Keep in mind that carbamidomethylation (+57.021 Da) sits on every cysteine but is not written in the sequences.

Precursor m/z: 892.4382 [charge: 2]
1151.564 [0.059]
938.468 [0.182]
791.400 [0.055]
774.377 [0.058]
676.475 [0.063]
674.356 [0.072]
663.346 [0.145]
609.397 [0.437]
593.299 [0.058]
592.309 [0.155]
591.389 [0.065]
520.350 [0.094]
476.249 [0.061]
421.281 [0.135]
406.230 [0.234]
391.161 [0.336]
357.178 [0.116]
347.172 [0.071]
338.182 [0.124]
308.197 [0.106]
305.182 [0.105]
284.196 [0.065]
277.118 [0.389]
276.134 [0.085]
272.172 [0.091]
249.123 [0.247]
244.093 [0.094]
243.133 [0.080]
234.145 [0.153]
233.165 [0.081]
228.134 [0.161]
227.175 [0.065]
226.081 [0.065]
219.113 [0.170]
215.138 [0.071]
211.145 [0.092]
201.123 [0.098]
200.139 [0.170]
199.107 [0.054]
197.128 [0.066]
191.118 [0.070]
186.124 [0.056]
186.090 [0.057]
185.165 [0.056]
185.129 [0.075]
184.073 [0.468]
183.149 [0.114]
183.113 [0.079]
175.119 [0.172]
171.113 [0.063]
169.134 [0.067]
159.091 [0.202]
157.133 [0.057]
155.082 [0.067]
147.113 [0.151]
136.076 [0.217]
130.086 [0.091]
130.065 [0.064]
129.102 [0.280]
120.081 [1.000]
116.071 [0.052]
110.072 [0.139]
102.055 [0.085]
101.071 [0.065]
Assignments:
Imm-F 120.081
b2 277.118
b3 391.161
y1-H2O 129.102
a2 249.123
y4 406.230
Imm-W 159.091
y8 938.468
int NL-CO 200.139
int NL 228.134
y5 592.309
y2 234.145
y1 147.113
y6 663.346
int ENL 357.178
y3 305.182
int EN 244.093
y1-NH3 130.086
Imm-E 102.055
int FQ 276.134
int LE 243.133
int FQA 347.172
int LE-CO 215.138
int EN-H2O 226.081
Imm-Q 101.071
y7-NH3 774.377
y7 791.400
Suggested sequence: FENLENVFQAWTASK [99%]
Molecular formula: C82H118N20O25 | Backbone bonds with an ion: 10 of 14 | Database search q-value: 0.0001 | Species: Neurospora crassa | Neutral mass: 1782.862 Da | Order taken from the database: F1-E2, L4-V7

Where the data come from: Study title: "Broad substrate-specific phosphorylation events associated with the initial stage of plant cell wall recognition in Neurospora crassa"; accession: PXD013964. The sample material stems from Neurospora crassa. Recorded for this sample: strain: FGSC 2489; genotype: wild type; medium: Vogel's salts, pre-grown on 2% sucrose; treatment: glucomannodextrins; dose: 2 mM; time: 2 minute. The proteins had been digested by trypsin. For these measurements the instrument was Q Exactive.